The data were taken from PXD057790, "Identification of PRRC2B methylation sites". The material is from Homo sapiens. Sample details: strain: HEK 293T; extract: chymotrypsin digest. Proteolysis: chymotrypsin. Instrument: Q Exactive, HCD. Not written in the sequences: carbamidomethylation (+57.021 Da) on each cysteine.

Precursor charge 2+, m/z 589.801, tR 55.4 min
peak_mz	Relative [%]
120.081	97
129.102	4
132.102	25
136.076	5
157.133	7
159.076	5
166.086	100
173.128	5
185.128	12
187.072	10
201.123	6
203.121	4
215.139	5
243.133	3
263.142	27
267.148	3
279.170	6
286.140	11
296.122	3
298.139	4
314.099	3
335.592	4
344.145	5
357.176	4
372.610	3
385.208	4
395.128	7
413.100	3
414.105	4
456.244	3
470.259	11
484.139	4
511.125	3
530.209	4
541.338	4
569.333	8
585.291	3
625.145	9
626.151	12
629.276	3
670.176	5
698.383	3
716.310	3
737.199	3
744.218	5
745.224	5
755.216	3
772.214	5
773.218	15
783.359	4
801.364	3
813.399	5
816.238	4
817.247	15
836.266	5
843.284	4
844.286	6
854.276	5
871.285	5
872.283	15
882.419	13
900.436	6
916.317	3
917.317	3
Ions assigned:
mz,ion
166.086,y1
279.170,y2
185.128,b2
470.259,b5
569.333,b6
698.383,b7
813.399,b8
900.436,b9
882.419,b9-H2O
157.133,a2
541.338,a6
159.076,int GE-CO
173.128,int SI-CO
187.072,int GE
201.123,int SI
286.140,int VGE
344.145,int VED
357.176,int AVGE
385.208,int VGEV
120.081,F immonium
Match: LAVGEVEDSIF
Conf.: 99%
Modifications: none
Share of listed intensity explained: 55%
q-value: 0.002
Organism: Homo sapiens
Measured neutral mass: 1177.587 Da
Termini: one end was not made by the enzyme
Residues whose order the peaks leave open: L1-A2, V3-E5